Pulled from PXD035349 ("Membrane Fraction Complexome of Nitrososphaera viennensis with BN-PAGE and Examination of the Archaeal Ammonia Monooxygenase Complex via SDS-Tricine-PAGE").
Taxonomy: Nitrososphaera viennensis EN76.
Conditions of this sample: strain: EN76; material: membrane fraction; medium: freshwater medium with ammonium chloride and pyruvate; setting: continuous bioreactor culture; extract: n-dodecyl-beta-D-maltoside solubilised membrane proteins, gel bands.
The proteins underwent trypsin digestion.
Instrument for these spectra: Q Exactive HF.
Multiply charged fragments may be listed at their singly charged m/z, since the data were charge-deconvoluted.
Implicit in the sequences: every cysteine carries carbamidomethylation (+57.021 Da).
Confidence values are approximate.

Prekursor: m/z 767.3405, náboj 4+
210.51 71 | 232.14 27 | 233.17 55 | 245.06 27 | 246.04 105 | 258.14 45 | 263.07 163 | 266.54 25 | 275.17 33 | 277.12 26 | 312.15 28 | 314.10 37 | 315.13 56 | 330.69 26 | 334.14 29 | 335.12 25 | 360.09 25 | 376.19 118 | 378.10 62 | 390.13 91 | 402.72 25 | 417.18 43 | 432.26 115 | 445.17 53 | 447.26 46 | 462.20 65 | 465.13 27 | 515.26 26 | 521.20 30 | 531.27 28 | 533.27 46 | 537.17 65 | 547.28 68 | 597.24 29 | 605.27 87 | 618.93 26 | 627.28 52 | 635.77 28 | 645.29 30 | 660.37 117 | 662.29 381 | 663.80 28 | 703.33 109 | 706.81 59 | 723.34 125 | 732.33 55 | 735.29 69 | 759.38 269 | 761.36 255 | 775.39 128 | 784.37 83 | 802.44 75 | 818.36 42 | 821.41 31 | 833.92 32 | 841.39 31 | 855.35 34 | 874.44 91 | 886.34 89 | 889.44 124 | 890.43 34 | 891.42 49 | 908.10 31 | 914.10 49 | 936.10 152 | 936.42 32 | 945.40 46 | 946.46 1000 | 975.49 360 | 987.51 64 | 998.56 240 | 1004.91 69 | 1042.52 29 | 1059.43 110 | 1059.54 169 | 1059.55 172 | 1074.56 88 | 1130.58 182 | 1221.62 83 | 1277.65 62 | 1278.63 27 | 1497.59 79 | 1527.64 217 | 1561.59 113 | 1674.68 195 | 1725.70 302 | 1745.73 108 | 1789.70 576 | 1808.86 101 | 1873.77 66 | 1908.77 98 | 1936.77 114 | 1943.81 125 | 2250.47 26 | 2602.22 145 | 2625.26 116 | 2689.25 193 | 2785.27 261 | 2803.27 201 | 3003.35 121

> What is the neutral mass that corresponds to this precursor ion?
3065.333 Da. Working: subtract the proton mass 1.00728 from the m/z, then multiply by 4.

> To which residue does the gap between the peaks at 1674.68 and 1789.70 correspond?
The peaks are 115.02 apart, matching aspartate (D) with residue mass 115.03.

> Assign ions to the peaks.
946.46 y8
1789.70 b16
1725.70 b16-CH4SO
1674.68 b15
2689.25 y24
1130.58 y10
1059.54 y9
263.07 b2
2602.22 y23
775.39 y6
1943.81 b18-CH4SO
889.44 y7
376.19 int. LDF
660.37 y5
2625.26 y24-CH4SO
432.26 y3
1936.77 b17
1561.59 b14
1808.86 y16
1908.77 a17
886.34 b16-H2O++
1497.59 b14-CH4SO
547.28 y4
1277.65 y11
378.10 b3
258.14 y2-H2O
314.10 b3-CH4SO
521.20 b14+++
334.14 int. DFA
597.24 b16+++
1042.52 y9-NH3
245.06 b2-H2O
465.13 b4
330.69 y5++
360.09 b3-H2O

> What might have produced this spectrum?
1. DM(ox)DSGTTHHM(ox)ITSDLDFAIGNDIDREK: 99%

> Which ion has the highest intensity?
Ion y8 is the peak at m/z 946.46: the last 8 residues (GNDIDREK), charge 1+.

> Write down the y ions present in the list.
y3, y4, y5, y6, y7, y8, y9, y10, y11, y16, y23 and y24.

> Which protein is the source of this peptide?
Small ribosomal subunit protein uS13 (rps13p, A0A060HPB0), residues 86 to 112.